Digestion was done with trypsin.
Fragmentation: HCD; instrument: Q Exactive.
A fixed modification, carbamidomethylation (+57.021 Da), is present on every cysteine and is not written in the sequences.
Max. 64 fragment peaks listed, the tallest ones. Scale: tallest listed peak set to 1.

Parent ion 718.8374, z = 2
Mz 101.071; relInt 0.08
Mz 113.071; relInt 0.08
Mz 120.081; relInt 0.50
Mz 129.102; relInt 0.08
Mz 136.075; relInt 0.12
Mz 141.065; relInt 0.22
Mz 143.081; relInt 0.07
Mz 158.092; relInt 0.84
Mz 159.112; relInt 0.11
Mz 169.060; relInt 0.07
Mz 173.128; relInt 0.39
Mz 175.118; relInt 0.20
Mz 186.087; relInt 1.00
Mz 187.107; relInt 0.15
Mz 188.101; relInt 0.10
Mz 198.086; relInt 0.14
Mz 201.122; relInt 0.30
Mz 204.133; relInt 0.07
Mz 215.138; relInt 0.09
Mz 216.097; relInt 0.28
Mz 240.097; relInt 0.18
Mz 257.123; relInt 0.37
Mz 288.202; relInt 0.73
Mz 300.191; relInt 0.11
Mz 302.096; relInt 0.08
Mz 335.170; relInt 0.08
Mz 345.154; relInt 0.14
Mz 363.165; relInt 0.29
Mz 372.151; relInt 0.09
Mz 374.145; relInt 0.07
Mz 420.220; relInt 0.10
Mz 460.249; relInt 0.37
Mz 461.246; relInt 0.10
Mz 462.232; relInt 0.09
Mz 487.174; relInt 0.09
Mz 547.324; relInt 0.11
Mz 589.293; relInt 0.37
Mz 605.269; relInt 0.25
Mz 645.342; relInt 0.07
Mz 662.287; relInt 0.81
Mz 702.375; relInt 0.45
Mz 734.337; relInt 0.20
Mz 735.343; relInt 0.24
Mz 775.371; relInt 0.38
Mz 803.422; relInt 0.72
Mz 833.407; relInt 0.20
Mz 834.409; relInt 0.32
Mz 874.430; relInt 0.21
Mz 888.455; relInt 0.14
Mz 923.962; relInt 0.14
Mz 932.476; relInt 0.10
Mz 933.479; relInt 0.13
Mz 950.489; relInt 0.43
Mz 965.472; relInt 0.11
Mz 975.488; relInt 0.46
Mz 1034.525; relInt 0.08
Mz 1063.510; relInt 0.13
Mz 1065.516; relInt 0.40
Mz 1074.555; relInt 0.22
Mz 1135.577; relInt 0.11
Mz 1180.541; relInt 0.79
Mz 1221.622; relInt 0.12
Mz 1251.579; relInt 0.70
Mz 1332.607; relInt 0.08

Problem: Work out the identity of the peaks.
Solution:
175.118,y1 +R
288.202,y2 +L
460.249,y4 +GD
589.293,y5 +E
702.375,y6 +L
803.422,y7 +T
950.489,y8 +F
1065.516,y9 +D
1180.541,y10 +D
1251.579,y11 +A
186.087,b2 +NA
257.123,b3 +A
372.151,b4 +D
487.174,b5 +D
932.476,y8-H2O
169.060,b2-NH3
240.097,b3-NH3
158.092,a2
143.081,internal-AA
215.138,internal-TL
302.096,internal-ADD
120.081,immonium F

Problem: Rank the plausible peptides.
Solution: NAADDFTLEGDLR 99%
Probably co-isolated: SVITTVVGAADSASR (2+), giving b2 187.107, b3 300.191, y4 420.220, y8 734.337, y9 833.407